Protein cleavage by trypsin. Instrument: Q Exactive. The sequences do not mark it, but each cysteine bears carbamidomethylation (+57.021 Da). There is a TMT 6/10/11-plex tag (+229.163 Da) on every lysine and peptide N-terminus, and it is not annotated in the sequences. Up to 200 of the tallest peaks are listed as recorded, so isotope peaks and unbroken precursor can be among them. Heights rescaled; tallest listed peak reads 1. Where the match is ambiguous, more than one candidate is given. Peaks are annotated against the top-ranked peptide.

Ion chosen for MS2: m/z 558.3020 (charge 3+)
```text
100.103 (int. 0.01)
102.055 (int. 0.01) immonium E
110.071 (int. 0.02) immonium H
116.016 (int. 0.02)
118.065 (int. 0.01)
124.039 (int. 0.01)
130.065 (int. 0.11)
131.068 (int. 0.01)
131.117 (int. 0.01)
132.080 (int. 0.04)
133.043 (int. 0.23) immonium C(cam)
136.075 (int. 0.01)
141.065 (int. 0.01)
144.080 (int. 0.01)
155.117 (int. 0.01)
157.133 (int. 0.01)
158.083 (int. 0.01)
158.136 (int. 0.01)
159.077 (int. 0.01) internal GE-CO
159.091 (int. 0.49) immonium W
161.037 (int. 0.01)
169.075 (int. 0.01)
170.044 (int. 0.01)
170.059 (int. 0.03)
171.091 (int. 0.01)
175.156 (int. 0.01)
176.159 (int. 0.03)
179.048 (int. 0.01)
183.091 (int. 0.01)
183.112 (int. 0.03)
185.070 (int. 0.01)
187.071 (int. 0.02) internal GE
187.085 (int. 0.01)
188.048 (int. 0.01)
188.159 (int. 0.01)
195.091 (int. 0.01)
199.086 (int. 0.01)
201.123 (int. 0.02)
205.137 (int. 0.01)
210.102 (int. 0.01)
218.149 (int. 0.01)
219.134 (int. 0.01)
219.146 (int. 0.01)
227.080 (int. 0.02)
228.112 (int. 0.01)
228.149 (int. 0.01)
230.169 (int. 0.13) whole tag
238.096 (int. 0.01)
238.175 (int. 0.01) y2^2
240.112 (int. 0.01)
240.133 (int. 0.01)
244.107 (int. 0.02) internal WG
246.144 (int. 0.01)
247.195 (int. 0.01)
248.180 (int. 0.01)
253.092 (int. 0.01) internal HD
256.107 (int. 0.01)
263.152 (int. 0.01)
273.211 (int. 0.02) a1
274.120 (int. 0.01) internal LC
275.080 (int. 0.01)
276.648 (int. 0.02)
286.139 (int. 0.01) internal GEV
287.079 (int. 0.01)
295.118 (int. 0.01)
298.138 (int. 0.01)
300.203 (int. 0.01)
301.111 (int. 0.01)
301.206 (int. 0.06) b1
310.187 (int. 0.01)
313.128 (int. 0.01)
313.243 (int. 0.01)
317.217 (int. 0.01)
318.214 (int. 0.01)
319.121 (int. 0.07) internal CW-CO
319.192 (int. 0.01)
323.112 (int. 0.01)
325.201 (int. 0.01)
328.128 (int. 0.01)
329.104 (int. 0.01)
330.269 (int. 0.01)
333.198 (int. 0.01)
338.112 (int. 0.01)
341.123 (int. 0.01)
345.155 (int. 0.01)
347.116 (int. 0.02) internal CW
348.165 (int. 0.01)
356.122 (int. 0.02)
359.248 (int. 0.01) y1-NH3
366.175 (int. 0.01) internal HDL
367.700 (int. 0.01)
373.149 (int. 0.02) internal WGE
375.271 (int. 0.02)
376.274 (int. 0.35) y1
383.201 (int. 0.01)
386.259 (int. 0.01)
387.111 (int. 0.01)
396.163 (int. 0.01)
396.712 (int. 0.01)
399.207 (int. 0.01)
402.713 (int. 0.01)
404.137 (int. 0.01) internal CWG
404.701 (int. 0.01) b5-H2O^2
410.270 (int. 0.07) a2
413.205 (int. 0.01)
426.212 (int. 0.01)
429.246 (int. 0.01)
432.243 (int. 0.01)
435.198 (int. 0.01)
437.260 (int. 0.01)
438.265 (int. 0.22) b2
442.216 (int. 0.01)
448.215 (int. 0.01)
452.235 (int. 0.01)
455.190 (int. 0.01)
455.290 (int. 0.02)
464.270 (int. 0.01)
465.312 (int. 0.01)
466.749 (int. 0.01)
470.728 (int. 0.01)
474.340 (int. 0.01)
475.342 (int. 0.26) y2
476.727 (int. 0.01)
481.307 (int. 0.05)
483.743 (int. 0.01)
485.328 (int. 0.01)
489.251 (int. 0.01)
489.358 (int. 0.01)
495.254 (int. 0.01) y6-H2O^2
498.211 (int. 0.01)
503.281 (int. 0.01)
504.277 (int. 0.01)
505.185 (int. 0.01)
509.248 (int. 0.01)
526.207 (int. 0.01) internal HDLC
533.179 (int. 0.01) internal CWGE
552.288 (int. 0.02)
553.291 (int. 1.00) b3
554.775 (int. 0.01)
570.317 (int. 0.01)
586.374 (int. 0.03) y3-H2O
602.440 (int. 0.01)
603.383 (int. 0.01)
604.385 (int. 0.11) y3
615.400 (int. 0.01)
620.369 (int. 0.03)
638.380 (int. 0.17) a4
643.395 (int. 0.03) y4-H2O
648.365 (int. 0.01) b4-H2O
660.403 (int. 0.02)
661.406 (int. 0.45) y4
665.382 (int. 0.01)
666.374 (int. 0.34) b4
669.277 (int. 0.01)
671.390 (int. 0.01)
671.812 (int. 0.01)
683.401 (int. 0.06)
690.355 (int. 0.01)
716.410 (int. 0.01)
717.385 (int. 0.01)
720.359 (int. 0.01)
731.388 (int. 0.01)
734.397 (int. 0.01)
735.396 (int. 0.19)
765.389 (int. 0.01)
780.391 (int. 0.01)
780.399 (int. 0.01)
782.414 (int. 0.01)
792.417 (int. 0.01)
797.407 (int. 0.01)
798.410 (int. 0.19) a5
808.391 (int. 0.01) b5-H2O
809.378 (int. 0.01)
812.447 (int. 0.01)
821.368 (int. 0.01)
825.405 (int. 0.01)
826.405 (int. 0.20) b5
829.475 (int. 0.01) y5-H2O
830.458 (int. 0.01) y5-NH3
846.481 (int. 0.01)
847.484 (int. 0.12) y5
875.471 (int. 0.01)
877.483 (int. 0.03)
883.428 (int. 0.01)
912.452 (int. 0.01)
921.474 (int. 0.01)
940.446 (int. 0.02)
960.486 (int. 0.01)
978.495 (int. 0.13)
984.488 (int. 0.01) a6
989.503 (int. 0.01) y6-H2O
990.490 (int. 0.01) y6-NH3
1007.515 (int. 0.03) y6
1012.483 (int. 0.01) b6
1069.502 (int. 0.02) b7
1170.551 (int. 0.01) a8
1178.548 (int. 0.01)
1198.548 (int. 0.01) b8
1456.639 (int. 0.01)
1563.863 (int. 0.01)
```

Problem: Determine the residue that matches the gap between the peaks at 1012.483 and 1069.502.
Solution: Observed 57.019, residue mass 57.021, matched to glycine (G).

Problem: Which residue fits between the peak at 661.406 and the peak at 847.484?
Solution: Here the gap is 186.078, a match for tryptophan (W) with its residue mass of 186.079.

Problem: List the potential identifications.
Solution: {"AHDLCWGEVK": "very high, 99%"}

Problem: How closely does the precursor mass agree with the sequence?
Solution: Theoretical m/z 558.3009; mass error +2.0 ppm.

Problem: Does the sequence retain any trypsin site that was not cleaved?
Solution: No missed sites.

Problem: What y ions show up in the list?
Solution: y1, y2, y3, y4, y5 and y6.